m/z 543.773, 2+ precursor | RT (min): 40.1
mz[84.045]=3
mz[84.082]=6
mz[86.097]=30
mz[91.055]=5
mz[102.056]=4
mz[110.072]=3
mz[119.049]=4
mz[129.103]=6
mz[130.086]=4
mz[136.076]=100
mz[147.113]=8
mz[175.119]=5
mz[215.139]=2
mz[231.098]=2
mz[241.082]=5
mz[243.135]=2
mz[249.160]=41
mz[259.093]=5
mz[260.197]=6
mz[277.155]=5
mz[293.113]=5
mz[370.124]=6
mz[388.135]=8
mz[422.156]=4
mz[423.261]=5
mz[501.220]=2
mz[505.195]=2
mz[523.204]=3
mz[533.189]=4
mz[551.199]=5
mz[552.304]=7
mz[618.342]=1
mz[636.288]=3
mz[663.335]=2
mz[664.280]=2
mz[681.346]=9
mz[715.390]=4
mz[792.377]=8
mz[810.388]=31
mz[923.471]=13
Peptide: YLEEEYIK
Conf.: 0.99
PTMs: none
Matched intensity: 92%
Bonds covered: 7 of 7
Protein: Myosin regulatory light chain, putative (G4LUD9)
Protein positions: 148-155
Protein's organism: Schistosoma mansoni
Measured neutral mass: 1085.531 Da
Order not fixed by the main ion series: none
Annotated peaks:
Imm-E-H2O 84.045
Imm-K-NH3 84.082
Imm-L/I 86.097
Imm-E 102.056
y1-H2O 129.103
y1-NH3 130.086
Imm-Y 136.076
y1 147.113
LE-CO internal 215.139
EE-CO internal 231.098
EE-H2O internal 241.082
LE internal 243.135
a2 249.160
EE internal 259.093
y2 260.197
b2 277.155
EY internal 293.113
EEE-H2O internal 370.124
EEE internal 388.135
EEY internal 422.156
y3 423.261
LEEE internal 501.220
EEEY internal 551.199
y4 552.304
a5 636.288
y5-H2O 663.335
b5 664.280
y5 681.346
y6-H2O 792.377
y6 810.388
y7 923.471

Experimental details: Species of origin: Schistosoma mansoni. Proteins were digested with trypsin.